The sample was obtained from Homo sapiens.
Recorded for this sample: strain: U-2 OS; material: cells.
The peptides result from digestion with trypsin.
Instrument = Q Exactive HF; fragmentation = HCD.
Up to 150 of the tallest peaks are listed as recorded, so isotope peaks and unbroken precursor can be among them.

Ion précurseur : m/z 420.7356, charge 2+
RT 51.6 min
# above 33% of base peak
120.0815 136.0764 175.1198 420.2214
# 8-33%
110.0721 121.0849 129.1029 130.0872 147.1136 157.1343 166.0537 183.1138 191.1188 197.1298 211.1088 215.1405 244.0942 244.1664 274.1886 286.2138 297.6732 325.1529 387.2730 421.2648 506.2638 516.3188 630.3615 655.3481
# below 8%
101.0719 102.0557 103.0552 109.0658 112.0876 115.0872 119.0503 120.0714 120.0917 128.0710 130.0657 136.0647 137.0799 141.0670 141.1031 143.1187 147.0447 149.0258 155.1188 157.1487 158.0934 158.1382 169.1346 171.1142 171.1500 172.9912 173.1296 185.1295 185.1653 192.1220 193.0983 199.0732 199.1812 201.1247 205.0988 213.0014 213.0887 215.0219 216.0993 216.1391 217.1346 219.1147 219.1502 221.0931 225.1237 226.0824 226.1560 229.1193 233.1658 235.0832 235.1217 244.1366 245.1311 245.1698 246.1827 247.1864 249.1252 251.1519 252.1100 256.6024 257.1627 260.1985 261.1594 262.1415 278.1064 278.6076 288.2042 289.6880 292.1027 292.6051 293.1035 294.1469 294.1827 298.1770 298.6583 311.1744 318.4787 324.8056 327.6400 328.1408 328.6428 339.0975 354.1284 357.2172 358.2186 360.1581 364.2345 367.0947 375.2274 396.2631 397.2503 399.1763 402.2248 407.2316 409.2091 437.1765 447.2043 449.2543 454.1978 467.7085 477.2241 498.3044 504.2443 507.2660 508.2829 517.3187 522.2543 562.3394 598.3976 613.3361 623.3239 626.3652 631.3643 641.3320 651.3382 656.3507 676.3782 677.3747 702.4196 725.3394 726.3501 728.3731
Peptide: (-17.03)-QVNELVR - 99%
Error: +7.8 ppm | Explained intensity: 18% | Bond coverage: 5 of 6 | Neutral mass: 839.457 Da | Residues whose order the peaks leave open: Q1-V2
Matched peaks:
| m/z | ion |
|---|---|
| 175.12 | y1 |
| 183.11 | a2 |
| 274.19 | y2 |
| 387.27 | y3 |
| 630.36 | y5 |
| 516.32 | y4 |
| 325.15 | b3 |
| 211.11 | b2 |
| 454.20 | b4 |
| 102.06 | immonium E |
| 101.07 | immonium Q |
| 193.10 | b2-H2O |
| 613.34 | y5-NH3 |
| 498.30 | y4-H2O |
| 257.16 | y2-NH3 |
| 112.09 | immonium R-NH3 |
| 517.32 | y4 M+1 |
| 158.09 | y1-NH3 |
| 631.36 | y5 M+1 |